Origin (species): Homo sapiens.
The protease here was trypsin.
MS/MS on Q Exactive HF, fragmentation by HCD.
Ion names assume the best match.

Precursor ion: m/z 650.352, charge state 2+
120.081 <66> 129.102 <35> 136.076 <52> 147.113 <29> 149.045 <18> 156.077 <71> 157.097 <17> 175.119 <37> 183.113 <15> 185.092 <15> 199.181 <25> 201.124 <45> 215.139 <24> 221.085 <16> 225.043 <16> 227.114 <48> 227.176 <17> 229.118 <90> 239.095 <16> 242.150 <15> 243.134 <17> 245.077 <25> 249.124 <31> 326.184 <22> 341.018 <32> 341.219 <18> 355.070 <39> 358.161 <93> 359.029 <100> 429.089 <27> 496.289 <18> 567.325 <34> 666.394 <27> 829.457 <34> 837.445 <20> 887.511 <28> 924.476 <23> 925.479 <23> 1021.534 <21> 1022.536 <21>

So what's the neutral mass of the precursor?
The neutral mass is 1298.689 Da, from (m/z − 1.00728) × 2.

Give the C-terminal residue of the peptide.
H, that is, histidine.

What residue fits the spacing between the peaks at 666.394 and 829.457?
With a residue mass of 163.063, tyrosine (Y) matches the gap of 163.063.

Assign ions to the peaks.
156.077 [y1]; 227.114 [y2]; 326.184 [y3]; 496.289 [y5]; 567.325 [y6]; 666.394 [y7]; 829.457 [y8]; 229.118 [b2]; 358.161 [b3]; 201.124 [a2]; 215.139 [internal EI-CO]; 242.150 [internal AGL]; 243.134 [internal EI]; 245.077 [internal DE]; 341.219 [internal VAGL]; 136.076 [imm(Y)]

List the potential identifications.
1. LDEIYVAGLVAH, probability 0.99